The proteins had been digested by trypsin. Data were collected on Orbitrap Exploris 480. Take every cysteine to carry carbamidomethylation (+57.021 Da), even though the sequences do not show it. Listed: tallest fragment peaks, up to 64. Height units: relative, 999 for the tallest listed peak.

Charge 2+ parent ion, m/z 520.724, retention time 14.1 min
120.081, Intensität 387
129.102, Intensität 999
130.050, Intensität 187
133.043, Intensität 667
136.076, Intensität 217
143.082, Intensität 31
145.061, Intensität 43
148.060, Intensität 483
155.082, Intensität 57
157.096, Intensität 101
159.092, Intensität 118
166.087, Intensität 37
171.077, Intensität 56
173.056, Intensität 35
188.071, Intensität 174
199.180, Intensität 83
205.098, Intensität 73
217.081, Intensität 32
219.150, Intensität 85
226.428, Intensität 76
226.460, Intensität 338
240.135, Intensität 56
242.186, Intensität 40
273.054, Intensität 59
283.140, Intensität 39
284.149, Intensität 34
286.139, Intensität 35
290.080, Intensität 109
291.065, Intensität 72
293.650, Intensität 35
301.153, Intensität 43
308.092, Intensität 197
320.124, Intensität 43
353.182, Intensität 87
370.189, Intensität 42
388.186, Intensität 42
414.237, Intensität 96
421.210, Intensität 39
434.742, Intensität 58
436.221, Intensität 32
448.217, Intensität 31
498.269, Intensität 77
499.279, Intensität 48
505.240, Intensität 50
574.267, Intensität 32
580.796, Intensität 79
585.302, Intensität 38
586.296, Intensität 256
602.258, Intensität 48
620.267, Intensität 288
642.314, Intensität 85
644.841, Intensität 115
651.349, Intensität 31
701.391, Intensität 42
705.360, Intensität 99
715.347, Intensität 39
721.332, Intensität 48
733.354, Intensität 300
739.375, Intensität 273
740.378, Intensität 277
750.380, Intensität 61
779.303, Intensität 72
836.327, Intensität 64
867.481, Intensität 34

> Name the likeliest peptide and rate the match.
DGFKGDLCE, probability 90%

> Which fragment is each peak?
133.043 [immonium C(cam)], 148.060 [y1], 120.081 [immonium F], 733.354 [b7], 620.267 [b6], 308.092 [y2], 130.050 [y1-H2O], 290.080 [y2-H2O], 705.360 [a7], 414.237 [KGDL internal], 505.240 [b5], 602.258 [b6-H2O], 301.153 [KGD internal], 145.061 [a2], 320.124 [b3], 715.347 [b7-H2O], 286.139 [GDL internal], 173.056 [b2], 448.217 [b4]